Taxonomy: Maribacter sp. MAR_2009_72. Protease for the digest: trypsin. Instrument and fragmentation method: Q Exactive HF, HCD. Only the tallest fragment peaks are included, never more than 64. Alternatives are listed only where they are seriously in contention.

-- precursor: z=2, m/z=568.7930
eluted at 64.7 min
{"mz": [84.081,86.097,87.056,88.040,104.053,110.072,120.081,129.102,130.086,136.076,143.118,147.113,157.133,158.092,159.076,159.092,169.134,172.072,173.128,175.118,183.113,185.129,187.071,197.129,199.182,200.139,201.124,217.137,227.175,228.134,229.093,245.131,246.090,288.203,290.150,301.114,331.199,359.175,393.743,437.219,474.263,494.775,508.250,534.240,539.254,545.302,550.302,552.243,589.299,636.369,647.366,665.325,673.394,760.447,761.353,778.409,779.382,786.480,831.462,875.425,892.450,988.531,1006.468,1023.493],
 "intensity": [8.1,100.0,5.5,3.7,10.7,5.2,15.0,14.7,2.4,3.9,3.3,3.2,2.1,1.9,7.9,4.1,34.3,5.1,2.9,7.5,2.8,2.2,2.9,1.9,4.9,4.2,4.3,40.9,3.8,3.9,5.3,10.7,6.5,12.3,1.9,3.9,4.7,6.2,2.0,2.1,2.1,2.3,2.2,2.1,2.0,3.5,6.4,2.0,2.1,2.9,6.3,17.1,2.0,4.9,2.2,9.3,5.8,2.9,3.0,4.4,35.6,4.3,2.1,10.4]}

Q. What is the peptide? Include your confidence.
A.
- IMNLDRFDI: 99%

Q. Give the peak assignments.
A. 86.097 [imm. L/I], 87.056 [imm. N], 88.040 [imm. D], 104.053 [imm. M], 120.081 [imm. F], 200.139 [internal-NL-CO], 217.137 [a2], 228.134 [internal-NL], 245.131 [b2], 246.090 [internal-MN], 359.175 [b3], 437.219 [b7-NH3^2], 550.302 [y4], 665.325 [y5], 778.409 [y6], 875.425 [y7-NH3], 892.450 [y7], 1006.468 [y8-NH3], 1023.493 [y8]

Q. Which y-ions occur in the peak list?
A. y4, y5, y6, y7 and y8.

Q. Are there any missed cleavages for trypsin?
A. 1 (after R6).